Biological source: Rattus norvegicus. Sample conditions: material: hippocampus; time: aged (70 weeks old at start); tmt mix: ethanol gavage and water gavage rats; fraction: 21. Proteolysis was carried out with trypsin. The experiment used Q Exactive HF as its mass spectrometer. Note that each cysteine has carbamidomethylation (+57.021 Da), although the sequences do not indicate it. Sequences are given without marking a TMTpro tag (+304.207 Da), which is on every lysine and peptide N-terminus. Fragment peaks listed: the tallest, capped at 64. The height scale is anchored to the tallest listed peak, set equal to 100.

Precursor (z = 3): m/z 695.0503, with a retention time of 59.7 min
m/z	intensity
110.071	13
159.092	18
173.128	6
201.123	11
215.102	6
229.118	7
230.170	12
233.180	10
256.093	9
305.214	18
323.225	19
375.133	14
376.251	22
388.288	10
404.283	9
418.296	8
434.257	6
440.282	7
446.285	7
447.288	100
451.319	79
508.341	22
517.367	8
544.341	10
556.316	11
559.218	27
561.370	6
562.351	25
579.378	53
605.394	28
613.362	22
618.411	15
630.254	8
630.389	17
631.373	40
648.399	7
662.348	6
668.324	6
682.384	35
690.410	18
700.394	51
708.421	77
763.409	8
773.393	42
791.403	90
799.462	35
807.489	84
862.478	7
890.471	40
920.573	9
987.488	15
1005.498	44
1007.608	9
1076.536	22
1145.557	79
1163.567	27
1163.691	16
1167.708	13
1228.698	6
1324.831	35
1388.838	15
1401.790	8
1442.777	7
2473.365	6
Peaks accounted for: 451.319 y1 +K | 579.378 y2 +Q | 708.421 y3 +E | 807.489 y4 +V | 920.573 y5 +I | 1007.608 y6 +S | 376.251 b1 +A | 447.288 b2 +A | 544.341 b3 +P | 631.373 b4 +S | 791.403 b5 +C | 890.471 b6 +V | 1005.498 b7 +D | 1076.536 b8 +A | 1163.567 b9 +S | 561.370 y2-H2O | 562.351 y2-NH3 | 690.410 y3-H2O | 613.362 b4-H2O | 773.393 b5-H2O | 987.488 b7-H2O | 1145.557 b9-H2O | 763.409 a5 | 862.478 a6 | 173.128 internal SI-CO | 201.123 internal SI | 215.102 internal VD | 229.118 internal VE | 375.133 internal CVD | 559.218 internal PSCVD | 630.254 internal PSCVDA | 305.214 tag ion
ID: AAPSCVDASIVEQK, high
Modified residues: only the fixed ones | Formula: C77[13C]14H153N19[15N]4O29S | Calculated monoisotopic mass: 2082.1276 Da | Intensity explained: 68% | Cleavages seen: 13 of 13 | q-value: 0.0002 | Source protein: TAFA chemokine like family member 2 (Tafa2, A0A8I6AGP0) | Location: 112-125 | Organism: Rattus norvegicus | Measured neutral mass: 2082.129 Da